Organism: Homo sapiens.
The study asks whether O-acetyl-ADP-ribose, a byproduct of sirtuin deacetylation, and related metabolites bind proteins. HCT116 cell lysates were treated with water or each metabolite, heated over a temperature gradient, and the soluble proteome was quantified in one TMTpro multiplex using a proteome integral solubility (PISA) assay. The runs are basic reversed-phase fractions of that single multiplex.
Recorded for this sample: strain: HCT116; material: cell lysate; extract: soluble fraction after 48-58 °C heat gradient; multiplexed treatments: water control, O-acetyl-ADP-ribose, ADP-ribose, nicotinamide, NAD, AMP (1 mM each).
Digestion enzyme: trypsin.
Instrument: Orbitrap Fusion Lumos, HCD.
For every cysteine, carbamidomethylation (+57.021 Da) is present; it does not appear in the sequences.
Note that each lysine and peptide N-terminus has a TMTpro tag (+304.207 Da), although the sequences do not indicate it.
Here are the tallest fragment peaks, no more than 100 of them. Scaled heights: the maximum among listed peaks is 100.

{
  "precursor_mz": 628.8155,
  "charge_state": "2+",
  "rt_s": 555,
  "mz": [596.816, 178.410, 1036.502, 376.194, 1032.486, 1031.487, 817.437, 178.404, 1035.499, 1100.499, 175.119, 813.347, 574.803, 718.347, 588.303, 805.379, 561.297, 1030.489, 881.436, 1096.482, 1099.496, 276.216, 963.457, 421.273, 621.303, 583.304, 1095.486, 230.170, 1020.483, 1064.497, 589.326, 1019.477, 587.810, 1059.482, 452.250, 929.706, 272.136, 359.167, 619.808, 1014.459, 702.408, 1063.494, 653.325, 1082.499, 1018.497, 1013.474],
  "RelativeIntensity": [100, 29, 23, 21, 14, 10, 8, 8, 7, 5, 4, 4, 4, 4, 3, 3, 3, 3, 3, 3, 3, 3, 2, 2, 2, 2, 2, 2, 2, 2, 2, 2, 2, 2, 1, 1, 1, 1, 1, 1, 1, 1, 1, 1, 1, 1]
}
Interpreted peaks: {"y1": 175.12, "y2-NH3": 272.14, "y3-NH3": 359.17, "y3": 376.19, "b1": 452.25, "b3-CH4SO": 589.33, "parent-CH4SO²⁺": 596.82, "parent-H2O²⁺": 619.81, "b3": 653.33, "b4-CH4SO": 702.41, "y6": 718.35, "y7": 805.38, "b5-CH4SO": 817.44, "b5": 881.44, "b7-H2O": 1064.50}
Best match: M[Oxidation]SNLDSNR (more likely than not, 80%)
Measured neutral mass: 1255.616 Da